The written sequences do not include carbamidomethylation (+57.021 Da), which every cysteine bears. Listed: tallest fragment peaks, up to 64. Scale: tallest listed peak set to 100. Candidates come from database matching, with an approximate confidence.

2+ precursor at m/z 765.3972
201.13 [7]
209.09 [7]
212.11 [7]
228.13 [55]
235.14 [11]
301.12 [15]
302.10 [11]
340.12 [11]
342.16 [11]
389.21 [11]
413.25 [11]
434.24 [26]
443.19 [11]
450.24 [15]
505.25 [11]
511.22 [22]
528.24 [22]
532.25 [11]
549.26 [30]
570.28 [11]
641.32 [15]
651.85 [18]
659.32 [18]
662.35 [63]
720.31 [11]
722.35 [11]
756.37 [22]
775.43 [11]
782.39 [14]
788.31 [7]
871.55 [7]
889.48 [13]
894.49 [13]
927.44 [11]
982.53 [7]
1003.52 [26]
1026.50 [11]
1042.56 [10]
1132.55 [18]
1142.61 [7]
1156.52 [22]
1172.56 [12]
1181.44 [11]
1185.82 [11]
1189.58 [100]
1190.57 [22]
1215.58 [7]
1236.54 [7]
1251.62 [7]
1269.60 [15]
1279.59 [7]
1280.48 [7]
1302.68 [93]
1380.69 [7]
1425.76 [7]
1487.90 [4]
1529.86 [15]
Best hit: NILGENNIIDWTK
Est. probability: 0.99
Modified residues: none | Calculated monoisotopic mass: 1528.7886 Da | Precursor mass error: -5.7 ppm | Share of listed intensity explained: 47% | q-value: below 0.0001 | Residues the ladder does not order: N1-I2, W11-K13
Peak labels:
228.13: b2
434.24: y3
549.26: y4
641.32: b6
662.35: y5
775.43: y6
889.48: y7
1003.52: y8
1132.55: y9
1172.56: y10-NH3
1189.58: y10
1302.68: y11

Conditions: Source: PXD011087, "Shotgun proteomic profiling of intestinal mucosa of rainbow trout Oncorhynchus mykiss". The sample is from Oncorhynchus mykiss. The sample: material: posterior intestinal mucosa; treatment: Yersinia ruckeri biotype 2 (A7959-11) bath exposure; time: 3 days post exposure; extract: FASP tryptic digest. The peptides result from digestion with trypsin. Instrument of acquisition: TripleTOF 5600.